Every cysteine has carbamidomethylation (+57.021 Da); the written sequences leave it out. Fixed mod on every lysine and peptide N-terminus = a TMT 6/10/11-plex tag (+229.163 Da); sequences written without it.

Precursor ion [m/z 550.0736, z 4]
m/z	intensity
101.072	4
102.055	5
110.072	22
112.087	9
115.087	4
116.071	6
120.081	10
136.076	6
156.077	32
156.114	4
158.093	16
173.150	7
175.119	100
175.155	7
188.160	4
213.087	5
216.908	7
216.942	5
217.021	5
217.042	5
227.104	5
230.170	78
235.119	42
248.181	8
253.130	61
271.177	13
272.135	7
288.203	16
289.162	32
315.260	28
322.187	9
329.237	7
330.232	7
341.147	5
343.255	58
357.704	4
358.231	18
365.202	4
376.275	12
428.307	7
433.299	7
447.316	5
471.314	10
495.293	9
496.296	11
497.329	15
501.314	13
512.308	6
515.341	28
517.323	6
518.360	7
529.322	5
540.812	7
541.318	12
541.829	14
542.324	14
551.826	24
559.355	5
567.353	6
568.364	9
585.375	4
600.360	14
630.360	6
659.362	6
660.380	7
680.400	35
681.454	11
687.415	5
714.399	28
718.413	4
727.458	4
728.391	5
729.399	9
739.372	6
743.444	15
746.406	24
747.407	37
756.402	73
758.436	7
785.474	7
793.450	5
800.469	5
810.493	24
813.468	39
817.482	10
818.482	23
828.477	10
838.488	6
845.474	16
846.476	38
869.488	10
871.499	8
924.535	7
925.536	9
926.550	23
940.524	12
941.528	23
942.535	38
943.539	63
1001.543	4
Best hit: VVSPPEPEKEEAAK (probable, 90%)
Calculated mass: 2196.2610 Da
Precursor mass error: +1.9 ppm
Intensity explained: 16%
Bond coverage: 9 of 13
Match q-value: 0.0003
Precursor neutral mass: 2196.265 Da
Marked peaks:
376.275	y_1
447.316	y_2
518.360	y_3
567.353	y_6²⁺
680.400	y_8²⁺
793.450	y_10²⁺
329.237	b_1
428.307	b_2
515.341	b_3
838.488	b_6
630.360	y_4-NH3
758.436	y_5-H2O
497.329	b_3-H2O
810.493	a_6
102.055	Imm-E
230.170	cleaved tag

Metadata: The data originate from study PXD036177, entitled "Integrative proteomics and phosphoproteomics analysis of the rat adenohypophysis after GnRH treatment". Organism: Rattus norvegicus. Sample conditions: material: adenohypophysis; multiplexed conditions: negative control and GnRH (gonadorelin) treated. The enzyme used for digestion was trypsin. Instrument used: Q Exactive HF. Fragmentation used: HCD.